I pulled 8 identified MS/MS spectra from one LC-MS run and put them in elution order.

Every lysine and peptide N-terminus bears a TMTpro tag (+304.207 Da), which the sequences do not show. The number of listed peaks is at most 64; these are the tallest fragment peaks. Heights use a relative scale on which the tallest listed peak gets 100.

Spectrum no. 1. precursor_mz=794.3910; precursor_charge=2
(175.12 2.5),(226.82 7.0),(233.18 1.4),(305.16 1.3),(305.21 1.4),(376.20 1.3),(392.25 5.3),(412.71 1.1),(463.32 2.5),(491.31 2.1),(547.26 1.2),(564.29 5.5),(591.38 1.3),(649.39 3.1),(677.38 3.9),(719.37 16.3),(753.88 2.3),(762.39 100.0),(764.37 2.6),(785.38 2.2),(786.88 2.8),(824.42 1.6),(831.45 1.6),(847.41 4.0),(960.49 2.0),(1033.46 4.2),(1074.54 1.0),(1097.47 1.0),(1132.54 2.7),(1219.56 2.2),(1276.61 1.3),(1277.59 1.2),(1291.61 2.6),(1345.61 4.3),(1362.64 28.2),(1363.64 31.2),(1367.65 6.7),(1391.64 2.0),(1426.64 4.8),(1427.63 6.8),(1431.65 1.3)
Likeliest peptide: SVGEM(+15.99)AENQFR
Estimated probability: 90%
Interpreted peaks:
y(1)	175.12
y(4)	564.29
y(6)	764.37
y(9)	1097.47
b(1)	392.25
b(2)	491.31
b(4)	677.38
b(5)	824.42
y(2)-NH3	305.16
y(4)-NH3	547.26
y(7)-CH4SO	847.41
y(9)-CH4SO	1033.46
y(10)-CH4SO	1132.54
b(6)-CH4SO	831.45
b(7)-CH4SO	960.49
b(8)-CH4SO	1074.54
a(2)	463.32
a(4)	649.39
p-CH4SO 2+	762.39
p-H2O 2+	785.38
intact tag	305.21

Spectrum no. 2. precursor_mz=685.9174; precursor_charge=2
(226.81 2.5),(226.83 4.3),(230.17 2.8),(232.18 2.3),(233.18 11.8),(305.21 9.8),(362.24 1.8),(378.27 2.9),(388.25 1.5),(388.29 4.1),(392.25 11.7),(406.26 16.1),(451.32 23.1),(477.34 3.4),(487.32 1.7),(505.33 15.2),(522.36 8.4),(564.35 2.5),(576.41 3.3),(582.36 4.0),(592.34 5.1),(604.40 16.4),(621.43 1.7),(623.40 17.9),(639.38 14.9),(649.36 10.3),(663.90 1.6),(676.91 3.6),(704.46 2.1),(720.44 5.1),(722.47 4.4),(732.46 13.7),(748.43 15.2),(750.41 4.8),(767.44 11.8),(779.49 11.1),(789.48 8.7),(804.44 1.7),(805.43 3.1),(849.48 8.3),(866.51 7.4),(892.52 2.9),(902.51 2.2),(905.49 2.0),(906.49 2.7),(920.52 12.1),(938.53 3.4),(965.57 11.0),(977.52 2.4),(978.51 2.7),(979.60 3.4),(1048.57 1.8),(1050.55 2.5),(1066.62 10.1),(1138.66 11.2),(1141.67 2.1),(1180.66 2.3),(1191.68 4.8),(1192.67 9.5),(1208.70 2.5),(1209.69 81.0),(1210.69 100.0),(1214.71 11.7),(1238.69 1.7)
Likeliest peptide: SLVQGMK
Estimated probability: 99%
Interpreted peaks:
y(1)	451.32
y(2)	582.36
y(3)	639.38
y(4)	767.44
y(5)	866.51
y(6)	979.60
b(1)	392.25
b(2)	505.33
b(3)	604.40
b(4)	732.46
b(5)	789.48
b(6)	920.52
y(2)-H2O	564.35
y(4)-NH3	750.41
y(5)-NH3	849.48
b(2)-H2O	487.32
b(6)-H2O	902.51
a(2)	477.34
a(3)	576.41
a(4)	704.46
a(6)	892.52
p-H2O 2+	676.91
intact tag	305.21

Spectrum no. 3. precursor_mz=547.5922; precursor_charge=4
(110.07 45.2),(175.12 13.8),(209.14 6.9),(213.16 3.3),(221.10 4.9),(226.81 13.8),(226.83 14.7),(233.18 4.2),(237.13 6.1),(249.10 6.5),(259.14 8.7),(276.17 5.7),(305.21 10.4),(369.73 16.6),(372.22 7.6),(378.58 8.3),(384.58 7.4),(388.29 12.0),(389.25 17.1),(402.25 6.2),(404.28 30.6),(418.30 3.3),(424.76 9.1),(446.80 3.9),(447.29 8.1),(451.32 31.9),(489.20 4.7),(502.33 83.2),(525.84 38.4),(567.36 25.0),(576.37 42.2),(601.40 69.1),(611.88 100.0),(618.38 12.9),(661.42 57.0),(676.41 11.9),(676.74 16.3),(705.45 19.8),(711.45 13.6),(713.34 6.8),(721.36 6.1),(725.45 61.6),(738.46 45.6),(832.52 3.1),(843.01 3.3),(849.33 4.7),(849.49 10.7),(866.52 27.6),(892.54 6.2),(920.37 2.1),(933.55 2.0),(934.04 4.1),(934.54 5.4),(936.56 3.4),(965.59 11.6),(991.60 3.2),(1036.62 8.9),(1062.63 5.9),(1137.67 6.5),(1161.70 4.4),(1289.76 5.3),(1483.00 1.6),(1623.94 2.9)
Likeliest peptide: VVDKTAVQHVILTR
Estimated probability: 99%
Interpreted peaks:
y(1)	175.12
y(2)	276.17
y(3)	389.25
y(4)	502.33
y(5)	601.40
y(6)	738.46
y(6) 2+	369.73
y(7)	866.52
y(8)	965.59
y(9)	1036.62
y(10)	1137.67
y(12) 2+	843.01
y(13) 2+	892.54
b(1)	404.28
b(3)	618.38
b(4) 2+	525.84
b(5) 2+	576.37
b(6) 2+	611.88
b(7) 2+	661.42
b(8) 2+	725.45
y(2)-NH3	259.14
y(3)-NH3	372.22
y(7)-NH3	849.49
y(7)-H2O 2+	424.76
b(5)-H2O 2+	567.36
int(HV-CO)	209.14
int(VI)	213.16
int(HV)	237.13
imm H	110.07
intact tag	305.21

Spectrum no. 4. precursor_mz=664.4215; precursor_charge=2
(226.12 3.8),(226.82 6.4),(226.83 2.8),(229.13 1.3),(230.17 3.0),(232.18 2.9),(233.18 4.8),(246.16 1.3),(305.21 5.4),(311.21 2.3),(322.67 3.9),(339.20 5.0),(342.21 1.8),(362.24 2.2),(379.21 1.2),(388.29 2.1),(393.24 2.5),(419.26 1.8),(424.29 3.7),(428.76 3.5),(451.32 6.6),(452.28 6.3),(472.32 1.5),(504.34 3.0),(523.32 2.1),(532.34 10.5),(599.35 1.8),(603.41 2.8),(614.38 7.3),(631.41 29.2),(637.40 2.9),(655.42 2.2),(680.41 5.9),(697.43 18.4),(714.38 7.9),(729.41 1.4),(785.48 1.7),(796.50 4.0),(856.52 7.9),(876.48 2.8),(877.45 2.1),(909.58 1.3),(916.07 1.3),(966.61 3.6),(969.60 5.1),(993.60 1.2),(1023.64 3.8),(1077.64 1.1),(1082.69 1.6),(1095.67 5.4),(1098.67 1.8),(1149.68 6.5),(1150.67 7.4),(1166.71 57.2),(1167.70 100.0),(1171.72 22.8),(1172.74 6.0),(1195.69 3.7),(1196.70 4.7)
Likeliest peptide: GGLVPGALLAR
Estimated probability: 99%
Interpreted peaks:
y(2)	246.16
y(4)	472.32
y(7)	697.43
y(8)	796.50
y(9)	909.58
y(10)	966.61
b(1)	362.24
b(2)	419.26
b(3)	532.34
b(4)	631.41
b(6)	785.48
b(7)	856.52
b(8)	969.60
b(9)	1082.69
y(2)-NH3	229.13
y(3)-NH3	342.21
y(7)-NH3	680.41
a(3)	504.34
a(4)	603.41
p-H2O 2+	655.42
int(PGA)	226.12
int(PGAL)	339.20
int(PGALL)	452.28
int(PGALLA)	523.32
intact tag	305.21

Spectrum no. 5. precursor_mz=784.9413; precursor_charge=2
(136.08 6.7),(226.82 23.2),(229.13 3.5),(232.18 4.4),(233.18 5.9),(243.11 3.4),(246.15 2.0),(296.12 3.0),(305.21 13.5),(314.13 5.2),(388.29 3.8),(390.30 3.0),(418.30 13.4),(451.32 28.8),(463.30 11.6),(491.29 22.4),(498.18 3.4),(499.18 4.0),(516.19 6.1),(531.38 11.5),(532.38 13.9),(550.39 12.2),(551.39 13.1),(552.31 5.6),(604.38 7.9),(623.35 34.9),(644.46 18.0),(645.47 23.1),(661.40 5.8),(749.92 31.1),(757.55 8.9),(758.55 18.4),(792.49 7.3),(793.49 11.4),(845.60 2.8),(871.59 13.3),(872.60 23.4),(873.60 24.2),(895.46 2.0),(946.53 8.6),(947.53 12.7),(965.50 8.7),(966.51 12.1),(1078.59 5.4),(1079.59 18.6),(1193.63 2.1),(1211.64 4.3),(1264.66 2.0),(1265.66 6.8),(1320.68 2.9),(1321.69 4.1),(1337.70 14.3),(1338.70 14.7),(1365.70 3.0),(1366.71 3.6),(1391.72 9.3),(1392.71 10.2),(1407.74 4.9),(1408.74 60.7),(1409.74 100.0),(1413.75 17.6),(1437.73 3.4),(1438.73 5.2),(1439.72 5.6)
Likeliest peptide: WIGIGDYTIRA
Estimated probability: 90%
Interpreted peaks:
y(2)	246.15
y(5)	623.35
y(9)	965.50
y(10)	1078.59
b(1)	491.29
b(2)	604.38
b(3)	661.40
b(6)	946.53
y(2)-NH3	229.13
a(1)	463.30
imm Y	136.08
intact tag	305.21
Likely also present: ILLINPTDSDAVGNAVK (3+), giving y(1) 451.32, b(2) 531.38, y(2) 550.39, b(3) 644.46, b(4) 757.55, y(5) 792.49, b(5) 871.59

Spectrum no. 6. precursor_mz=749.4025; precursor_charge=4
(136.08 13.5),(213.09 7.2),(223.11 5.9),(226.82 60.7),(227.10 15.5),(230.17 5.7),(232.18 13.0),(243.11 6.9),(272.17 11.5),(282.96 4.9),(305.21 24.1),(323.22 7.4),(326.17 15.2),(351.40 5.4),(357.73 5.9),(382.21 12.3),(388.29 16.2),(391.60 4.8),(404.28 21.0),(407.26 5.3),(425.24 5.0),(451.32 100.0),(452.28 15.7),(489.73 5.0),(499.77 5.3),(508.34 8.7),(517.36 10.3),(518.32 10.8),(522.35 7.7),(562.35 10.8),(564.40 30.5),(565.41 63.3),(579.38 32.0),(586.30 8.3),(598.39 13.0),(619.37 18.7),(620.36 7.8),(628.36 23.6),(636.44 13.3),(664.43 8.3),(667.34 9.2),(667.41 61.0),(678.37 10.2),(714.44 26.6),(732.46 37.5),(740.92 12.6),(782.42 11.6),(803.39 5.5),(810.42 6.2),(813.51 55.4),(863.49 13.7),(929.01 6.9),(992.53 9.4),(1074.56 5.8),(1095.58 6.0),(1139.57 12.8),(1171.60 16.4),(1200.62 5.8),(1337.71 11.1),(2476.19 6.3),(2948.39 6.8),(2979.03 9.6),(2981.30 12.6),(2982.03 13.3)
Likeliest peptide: SINLMEM(+15.99)PGLNVGYLSYNVQK
Estimated probability: 90%
Interpreted peaks:
y(1)	451.32
y(2)	579.38
b(3)	619.37
b(4)	732.46
b(5)	863.49
b(7)	1139.57
y(2)-NH3	562.35
b(4)-H2O	714.44
int(PGLN)	382.21
imm Y	136.08
intact tag	305.21

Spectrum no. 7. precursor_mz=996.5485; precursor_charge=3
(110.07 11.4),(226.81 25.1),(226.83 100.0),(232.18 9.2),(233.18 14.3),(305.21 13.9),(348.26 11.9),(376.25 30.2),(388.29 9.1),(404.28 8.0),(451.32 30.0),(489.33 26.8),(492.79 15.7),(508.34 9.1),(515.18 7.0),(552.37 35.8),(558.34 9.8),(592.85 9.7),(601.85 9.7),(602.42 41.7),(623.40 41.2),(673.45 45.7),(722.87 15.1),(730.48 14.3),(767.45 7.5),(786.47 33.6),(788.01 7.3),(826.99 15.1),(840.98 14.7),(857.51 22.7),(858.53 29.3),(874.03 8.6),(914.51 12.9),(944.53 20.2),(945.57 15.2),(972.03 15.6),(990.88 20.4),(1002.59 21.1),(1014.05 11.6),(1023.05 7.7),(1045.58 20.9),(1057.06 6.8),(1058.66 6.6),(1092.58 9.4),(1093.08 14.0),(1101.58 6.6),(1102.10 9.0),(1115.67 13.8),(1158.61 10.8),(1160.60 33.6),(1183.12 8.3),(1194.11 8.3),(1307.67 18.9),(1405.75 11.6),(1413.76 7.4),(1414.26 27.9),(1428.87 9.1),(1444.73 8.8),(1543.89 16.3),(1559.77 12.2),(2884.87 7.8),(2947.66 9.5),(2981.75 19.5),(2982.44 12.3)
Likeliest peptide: ALLAGQSGISLIDHFDTSAYATK
Estimated probability: 99%
Interpreted peaks:
y(1)	451.32
y(2)	552.37
y(3)	623.40
y(4)	786.47
y(5)	857.51
y(6)	944.53
y(7)	1045.58
y(8)	1160.60
y(9)	1307.67
y(10)	1444.73
y(10) 2+	722.87
y(11)	1559.77
b(1)	376.25
b(2)	489.33
b(3)	602.42
b(4)	673.45
b(5)	730.48
b(6)	858.53
b(7)	945.57
b(8)	1002.59
b(9)	1115.67
b(12)	1428.87
b(13)	1543.89
b(14) 2+	840.98
b(15) 2+	914.51
b(16) 2+	972.03
b(19) 2+	1101.58
b(20) 2+	1183.12
b(17)-NH3 2+	1014.05
b(18)-H2O 2+	1057.06
b(19)-H2O 2+	1092.58
b(19)-NH3 2+	1093.08
a(1)	348.26
p-NH3 3+	990.88
imm H	110.07
intact tag	305.21

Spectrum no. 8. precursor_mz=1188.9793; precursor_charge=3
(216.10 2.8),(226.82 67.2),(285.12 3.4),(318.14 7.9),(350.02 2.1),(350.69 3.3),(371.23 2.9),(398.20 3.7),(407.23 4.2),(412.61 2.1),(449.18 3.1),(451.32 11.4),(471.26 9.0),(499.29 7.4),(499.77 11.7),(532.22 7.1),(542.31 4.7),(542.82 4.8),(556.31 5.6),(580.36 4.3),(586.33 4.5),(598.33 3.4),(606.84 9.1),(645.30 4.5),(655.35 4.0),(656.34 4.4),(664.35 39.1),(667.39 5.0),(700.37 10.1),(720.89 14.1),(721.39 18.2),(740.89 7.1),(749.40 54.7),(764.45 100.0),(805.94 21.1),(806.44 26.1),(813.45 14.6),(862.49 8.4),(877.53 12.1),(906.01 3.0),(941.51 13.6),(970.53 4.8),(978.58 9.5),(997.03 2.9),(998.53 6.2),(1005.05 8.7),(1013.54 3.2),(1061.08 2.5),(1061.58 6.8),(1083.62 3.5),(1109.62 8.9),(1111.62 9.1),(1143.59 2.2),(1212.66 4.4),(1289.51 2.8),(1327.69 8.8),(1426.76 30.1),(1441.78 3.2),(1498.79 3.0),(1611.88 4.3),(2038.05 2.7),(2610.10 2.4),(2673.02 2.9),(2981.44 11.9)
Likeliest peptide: GHSNIQGLTDLGLLSQSLPGYMTLPSEK
Estimated probability: 99%
Interpreted peaks:
y(1)	451.32
y(2)	580.36
y(3)	667.39
y(4)	764.45
y(5)	877.53
y(6)	978.58
y(7)	1109.62
y(10)	1426.76
b(2)	499.29
b(3)	586.33
b(4)	700.37
b(4) 2+	350.69
b(5)	813.45
b(5) 2+	407.23
b(6)	941.51
b(6) 2+	471.26
b(7)	998.53
b(7) 2+	499.77
b(8)	1111.62
b(8) 2+	556.31
b(9)	1212.66
b(9) 2+	606.84
b(10)	1327.69
b(10) 2+	664.35
b(11) 2+	720.89
b(12) 2+	749.40
b(13) 2+	805.94
b(14) 2+	862.49
b(17) 2+	1013.54
b(10)-H2O 2+	655.35
b(12)-NH3 2+	740.89
b(18)-H2O 2+	1061.08
b(18)-NH3 2+	1061.58
a(7)	970.53
a(8)	1083.62
int(SQ)	216.10
int(PGY)	318.14
int(GLLS)	371.23
int(PGYM)	449.18
b(11) 2+ isotope	721.39
b(13) 2+ isotope	806.44

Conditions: Digestion was done with trypsin. These spectra were measured on Orbitrap Fusion Lumos.